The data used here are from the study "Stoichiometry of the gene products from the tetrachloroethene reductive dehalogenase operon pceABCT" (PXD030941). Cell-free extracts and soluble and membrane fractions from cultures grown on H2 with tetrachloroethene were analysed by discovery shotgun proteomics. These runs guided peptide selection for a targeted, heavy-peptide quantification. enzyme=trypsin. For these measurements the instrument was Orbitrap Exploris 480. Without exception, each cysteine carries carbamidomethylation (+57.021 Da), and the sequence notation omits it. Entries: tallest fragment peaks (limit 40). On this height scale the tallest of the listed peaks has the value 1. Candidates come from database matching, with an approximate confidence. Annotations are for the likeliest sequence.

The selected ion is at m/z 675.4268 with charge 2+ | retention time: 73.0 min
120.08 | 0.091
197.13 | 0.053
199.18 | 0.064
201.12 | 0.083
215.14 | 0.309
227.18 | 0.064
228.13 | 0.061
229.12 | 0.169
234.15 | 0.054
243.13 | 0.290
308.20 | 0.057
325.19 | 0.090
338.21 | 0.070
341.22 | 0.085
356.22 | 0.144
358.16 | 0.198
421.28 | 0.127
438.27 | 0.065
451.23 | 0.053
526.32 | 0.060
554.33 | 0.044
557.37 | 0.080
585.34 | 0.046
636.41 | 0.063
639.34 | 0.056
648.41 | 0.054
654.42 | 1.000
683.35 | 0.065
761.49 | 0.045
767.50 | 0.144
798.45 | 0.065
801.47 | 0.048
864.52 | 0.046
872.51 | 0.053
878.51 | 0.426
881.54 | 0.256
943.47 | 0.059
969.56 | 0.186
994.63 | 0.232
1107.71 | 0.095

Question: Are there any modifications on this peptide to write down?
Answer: Nope.

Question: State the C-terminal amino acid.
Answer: Lysine, written K.

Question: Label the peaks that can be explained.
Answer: 234.15 [y2 +SK], 557.37 [y5 +PLI], 654.42 [y6 +P], 767.50 [y7 +L], 881.54 [y8 +N], 994.63 [y9 +L], 1107.71 [y10 +I], 243.13 [b2 +EI], 356.22 [b3 +I], 636.41 [y6-H2O], 864.52 [y8-NH3], 338.21 [b3-H2O], 215.14 [a2], 199.18 [int. II-CO], 201.12 [int. IS], 227.18 [int. II], 228.13 [int. LN], 308.20 [int. LPP], 325.19 [int. NLP], 341.22 [int. ILN], 421.28 [int. LPPL], 438.27 [int. LNLP]

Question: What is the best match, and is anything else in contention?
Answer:
1) EIILNLPPLISK 99%

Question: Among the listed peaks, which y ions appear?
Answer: y2, y5, y6, y7, y8, y9 and y10.